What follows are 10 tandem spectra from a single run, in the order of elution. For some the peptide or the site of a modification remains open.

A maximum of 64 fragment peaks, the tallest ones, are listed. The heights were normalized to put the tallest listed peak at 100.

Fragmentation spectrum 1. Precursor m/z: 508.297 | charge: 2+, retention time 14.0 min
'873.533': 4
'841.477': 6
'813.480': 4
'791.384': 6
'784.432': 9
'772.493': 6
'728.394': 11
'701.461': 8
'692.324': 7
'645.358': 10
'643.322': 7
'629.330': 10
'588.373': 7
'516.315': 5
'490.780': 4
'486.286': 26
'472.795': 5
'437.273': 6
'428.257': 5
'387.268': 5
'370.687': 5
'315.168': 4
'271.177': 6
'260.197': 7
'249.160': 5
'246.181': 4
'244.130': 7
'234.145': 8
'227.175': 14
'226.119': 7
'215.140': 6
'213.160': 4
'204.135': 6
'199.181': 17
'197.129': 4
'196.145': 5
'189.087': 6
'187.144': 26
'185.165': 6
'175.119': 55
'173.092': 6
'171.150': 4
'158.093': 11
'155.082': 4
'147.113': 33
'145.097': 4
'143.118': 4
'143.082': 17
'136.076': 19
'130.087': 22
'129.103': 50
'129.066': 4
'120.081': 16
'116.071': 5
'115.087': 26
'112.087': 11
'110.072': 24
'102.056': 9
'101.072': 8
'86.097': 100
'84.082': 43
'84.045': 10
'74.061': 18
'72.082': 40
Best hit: TLREEVLR (near certain, 99%)
Calculated monoisotopic mass: 1014.5822 Da
Fragment assignments: 72.082: Imm-V; 74.061: a1; 84.045: Imm-E-H2O; 86.097: Imm-L/I; 102.056: Imm-E; 112.087: Imm-R-NH3; 158.093: y1-NH3; 175.119: y1; 187.144: a2; 197.129: b2-H2O; 215.140: b2; 271.177: y2-NH3; 315.168: b5++; 387.268: y3; 516.315: y4; 629.330: b5; 645.358: y5; 728.394: b6; 784.432: y6-NH3; 813.480: a7; 841.477: b7

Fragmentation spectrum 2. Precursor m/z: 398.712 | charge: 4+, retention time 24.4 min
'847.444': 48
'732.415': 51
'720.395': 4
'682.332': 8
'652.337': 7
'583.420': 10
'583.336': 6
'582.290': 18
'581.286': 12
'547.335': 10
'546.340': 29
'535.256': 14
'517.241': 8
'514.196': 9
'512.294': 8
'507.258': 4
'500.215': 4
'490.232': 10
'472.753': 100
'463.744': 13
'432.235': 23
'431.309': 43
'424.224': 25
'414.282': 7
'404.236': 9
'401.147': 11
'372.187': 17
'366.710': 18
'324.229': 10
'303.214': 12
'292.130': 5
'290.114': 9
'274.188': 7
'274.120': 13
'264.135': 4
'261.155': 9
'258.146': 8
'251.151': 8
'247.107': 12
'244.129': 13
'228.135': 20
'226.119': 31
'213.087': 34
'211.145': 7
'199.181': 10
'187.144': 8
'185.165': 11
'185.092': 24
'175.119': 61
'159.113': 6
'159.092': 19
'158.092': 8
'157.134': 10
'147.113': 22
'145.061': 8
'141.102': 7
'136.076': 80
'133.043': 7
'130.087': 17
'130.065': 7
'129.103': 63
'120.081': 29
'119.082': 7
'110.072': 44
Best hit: LNSWFDPSWRKR (very likely, 90%)
Calculated monoisotopic mass: 1590.8055 Da
Fragment assignments: 120.081: Imm-F; 158.092: y1-NH3; 159.092: Imm-W; 175.119: y1; 228.135: b2; 303.214: y2; 366.710: y5++; 463.744: y7-H2O++; 472.753: y7++; 732.415: y5

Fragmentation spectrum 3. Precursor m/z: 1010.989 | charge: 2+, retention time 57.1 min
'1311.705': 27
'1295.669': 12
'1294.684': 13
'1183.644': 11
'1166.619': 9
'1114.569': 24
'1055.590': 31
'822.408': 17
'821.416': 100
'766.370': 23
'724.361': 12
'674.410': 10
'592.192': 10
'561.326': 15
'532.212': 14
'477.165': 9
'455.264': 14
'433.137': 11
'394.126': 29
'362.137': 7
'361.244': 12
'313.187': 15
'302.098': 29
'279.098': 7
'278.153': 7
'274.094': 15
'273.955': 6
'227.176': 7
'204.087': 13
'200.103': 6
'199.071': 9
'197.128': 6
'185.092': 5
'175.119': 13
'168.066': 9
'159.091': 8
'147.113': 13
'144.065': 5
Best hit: DGEMVYVIGHVPPGFFEK (very likely, 90%) or ESYDDVQQSFFLAETLK via the M+1 peak (long shot, 5%)
Different peptides fit this precursor.
Calculated monoisotopic mass: 2019.9764 Da
Fragment assignments (top candidate): 147.113: y1; 302.098: b3; 433.137: b4; 532.212: b5; 724.361: y6; 821.416: y7; 1114.569: y10

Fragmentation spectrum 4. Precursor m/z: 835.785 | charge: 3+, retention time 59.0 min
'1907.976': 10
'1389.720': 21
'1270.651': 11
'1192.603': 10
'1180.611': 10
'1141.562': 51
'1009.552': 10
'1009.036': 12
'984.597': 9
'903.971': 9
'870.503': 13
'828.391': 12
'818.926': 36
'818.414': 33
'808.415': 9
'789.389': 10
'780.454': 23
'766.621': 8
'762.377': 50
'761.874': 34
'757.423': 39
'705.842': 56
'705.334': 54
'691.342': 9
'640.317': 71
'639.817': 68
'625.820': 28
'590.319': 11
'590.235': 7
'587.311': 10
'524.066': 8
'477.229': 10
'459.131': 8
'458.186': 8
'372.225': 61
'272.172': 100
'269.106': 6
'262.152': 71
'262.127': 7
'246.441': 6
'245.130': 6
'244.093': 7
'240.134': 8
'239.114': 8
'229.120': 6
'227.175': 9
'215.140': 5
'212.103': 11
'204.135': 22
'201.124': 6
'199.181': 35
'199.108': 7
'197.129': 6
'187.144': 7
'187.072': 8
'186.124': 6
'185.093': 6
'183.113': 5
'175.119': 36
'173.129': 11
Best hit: LARDEGWLAEHMLILGITNPAGK (very likely, 90%)
Calculated monoisotopic mass: 2504.3210 Da
Fragment assignments: 186.124: y2-H2O; 204.135: y2; 372.225: y4; 587.311: y6; 639.817: b11++; 640.317: b11++ isotope; 705.334: b12++; 705.842: b12++ isotope; 757.423: y8; 761.874: b13++; 762.377: b13++ isotope; 818.414: b14++; 828.391: b7; 870.503: y9; 1141.562: b10

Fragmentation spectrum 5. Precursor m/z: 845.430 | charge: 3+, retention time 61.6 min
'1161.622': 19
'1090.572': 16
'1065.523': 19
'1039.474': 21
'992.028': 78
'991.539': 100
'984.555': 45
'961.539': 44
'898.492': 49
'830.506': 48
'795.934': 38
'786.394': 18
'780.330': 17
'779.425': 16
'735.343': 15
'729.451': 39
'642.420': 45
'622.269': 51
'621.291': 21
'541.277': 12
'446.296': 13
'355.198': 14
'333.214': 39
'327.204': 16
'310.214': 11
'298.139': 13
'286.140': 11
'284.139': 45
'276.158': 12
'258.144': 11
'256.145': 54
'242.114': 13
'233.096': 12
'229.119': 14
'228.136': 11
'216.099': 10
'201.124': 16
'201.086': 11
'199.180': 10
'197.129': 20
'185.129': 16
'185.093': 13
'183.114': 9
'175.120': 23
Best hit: LSDSQTM(ox)PTPWLAEMTSPVISVK (very likely, 90%)
Calculated monoisotopic mass: 2533.2444 Da
Fragment assignments: 183.114: b2-H2O; 201.124: b2; 286.140: internal TSP; 298.139: b3-H2O; 310.214: internal PVI; 333.214: y3; 446.296: y4; 642.420: y6; 729.451: y7; 779.425: y14++; 830.506: y8; 961.539: y9; 1090.572: y10; 1161.622: y11

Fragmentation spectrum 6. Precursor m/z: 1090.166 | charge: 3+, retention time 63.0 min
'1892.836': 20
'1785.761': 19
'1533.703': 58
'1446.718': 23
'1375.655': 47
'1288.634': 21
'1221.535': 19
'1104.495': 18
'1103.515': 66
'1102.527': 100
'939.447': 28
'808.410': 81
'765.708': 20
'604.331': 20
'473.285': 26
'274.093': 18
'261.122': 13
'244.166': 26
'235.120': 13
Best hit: C(cam)STQLGM(ox)EGGAIADSQISASSVYMGFMGLQR (very likely, 90%)
Calculated monoisotopic mass: 3267.4669 Da
Fragment assignments: 473.285: y4; 604.331: y5; 808.410: y7; 939.447: y8; 1102.527: y9; 1221.535: b12; 1288.634: y11; 1375.655: y12; 1533.703: y14

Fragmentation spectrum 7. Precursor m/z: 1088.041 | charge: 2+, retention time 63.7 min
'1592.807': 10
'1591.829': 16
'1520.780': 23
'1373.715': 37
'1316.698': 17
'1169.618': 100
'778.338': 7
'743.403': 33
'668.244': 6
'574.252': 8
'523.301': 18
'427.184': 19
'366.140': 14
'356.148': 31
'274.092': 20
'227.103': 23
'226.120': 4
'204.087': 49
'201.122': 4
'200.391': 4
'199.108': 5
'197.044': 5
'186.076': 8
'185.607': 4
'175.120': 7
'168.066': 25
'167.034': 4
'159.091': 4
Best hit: DLPEEAFGFPSELPLETQR (very likely, 90%)
Calculated monoisotopic mass: 2174.0532 Da
Fragment assignments: 175.120: y1; 199.108: internal PE-CO; 201.122: a2; 227.103: internal PE; 356.148: internal PEE; 427.184: internal PEEA; 574.252: internal PEEAF; 743.403: y6; 1169.618: y10; 1316.698: y11; 1373.715: y12; 1520.780: y13; 1591.829: y14

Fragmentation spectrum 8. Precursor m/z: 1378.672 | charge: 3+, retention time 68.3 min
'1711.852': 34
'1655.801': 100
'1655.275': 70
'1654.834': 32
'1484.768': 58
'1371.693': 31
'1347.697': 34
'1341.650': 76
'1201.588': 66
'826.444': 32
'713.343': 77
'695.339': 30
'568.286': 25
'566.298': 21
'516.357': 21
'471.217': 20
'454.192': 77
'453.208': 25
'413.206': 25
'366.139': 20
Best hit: QVQDLELPSVEVDPC(cam)GDAQAAAEGAVLGLYEYDDLKQK (toss-up, 60%) or anything else (toss-up, 40%)
Fragment assignments: 413.206: internal PSVE; 453.208: b4-H2O; 454.192: b4-NH3; 471.217: b4; 516.357: y4; 566.298: b5-H2O; 695.339: b6-H2O; 713.343: b6; 826.444: b7; 1201.588: y9; 1341.650: y25++; 1371.693: y11; 1484.768: y12

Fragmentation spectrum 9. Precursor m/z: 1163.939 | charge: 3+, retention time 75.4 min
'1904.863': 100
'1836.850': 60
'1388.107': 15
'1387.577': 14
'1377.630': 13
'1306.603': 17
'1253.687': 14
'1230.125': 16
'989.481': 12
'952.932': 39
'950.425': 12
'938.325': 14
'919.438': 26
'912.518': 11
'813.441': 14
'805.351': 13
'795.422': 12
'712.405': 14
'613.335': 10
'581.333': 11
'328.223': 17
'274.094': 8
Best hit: TLLSFAQGDVLTLLIPEEKDGWLYGEHDTTK (toss-up, 60%) or anything else (toss-up, 40%)
Fragment assignments: 328.223: b3; 950.425: y8; 952.932: y16++; 1306.603: y11; 1904.863: y16

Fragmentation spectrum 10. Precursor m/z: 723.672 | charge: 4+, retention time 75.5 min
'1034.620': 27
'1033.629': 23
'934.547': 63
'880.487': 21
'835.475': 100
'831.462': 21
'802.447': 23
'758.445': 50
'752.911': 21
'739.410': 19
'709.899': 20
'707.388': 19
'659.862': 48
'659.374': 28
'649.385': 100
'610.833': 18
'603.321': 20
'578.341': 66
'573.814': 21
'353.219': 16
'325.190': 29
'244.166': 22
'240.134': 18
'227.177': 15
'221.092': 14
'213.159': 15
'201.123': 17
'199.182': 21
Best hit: ALASVLLQDHIRDLDVVVVSVAGAFRK (very likely, 90%)
Calculated monoisotopic mass: 2890.6393 Da
Fragment assignments: 199.182: internal LL-CO; 213.159: internal VL; 227.177: internal LL; 325.190: y6++; 578.341: y5; 649.385: y6; 659.374: b12++; 835.475: y8; 880.487: b16++; 934.547: y9; 1033.629: y10

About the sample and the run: Species: Mus musculus. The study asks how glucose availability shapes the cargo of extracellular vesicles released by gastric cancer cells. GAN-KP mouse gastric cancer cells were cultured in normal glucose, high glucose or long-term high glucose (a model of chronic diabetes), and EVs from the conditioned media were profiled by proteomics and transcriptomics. Sample details: strain: GAN-KP gastric cancer cells; material: extracellular vesicles from conditioned medium. Digestion enzyme: trypsin. Spectrometer: Q Exactive.